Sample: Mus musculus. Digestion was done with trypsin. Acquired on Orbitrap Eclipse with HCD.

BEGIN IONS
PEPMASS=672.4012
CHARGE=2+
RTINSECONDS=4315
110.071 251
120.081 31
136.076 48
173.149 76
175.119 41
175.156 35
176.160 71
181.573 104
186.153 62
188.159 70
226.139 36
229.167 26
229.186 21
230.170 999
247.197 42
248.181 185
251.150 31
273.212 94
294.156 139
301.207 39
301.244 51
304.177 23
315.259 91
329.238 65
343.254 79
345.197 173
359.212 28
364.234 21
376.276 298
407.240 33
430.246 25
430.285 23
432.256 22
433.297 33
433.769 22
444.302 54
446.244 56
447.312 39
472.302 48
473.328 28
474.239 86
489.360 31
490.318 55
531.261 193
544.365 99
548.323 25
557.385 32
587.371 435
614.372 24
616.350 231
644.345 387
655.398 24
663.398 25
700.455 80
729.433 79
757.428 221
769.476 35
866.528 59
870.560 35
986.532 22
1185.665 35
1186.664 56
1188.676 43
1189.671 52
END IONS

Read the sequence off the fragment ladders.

A precursor at m/z 672.4012 with charge 2+ means a neutral mass of 1342.788 Da.

Beginning at water plus a proton (19.018), read the y ions from the C-terminus:
y1 376.276: +357.258 = K(+229.16)
y2 490.318: +114.042 = N
y3 587.371: +97.053 = P
y4 700.455: +113.084 = L/I
y6 870.560: +170.105 = a mass that would fit A + V, or G + L/I
End of the y ladder to MH+: 473.24 = a mass that would fit D + E, or M(+15.99) + P, after taking off the terminal +229.16

b series, N-terminal residue first, counted from a proton (1.007):
b1 345.197: +344.190 = D with the terminal +229.16
b2 474.239: +129.042 = E
b3 531.261: +57.022 = G
b4 644.345: +113.084 = L/I
b5 757.428: +113.083 = L/I
Going from the last b ion to the whole peptide (MH+ minus water): 568.36 = an unassigned stretch

The peptide matched here is (tmt)-DEGLLPNK(tmt); its mass is calculated as 1342.786 Da. Note that the steps do not separate L from I.

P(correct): 0.99
Annotation:
intact tag	230.17
b1	345.20
y1	376.28
a2	446.24
b2	474.24
y2	490.32
b3	531.26
y3	587.37
a4	616.35
b4	644.35
prec-H2O++	663.40
y4	700.46
a5	729.43
b5	757.43
y6	870.56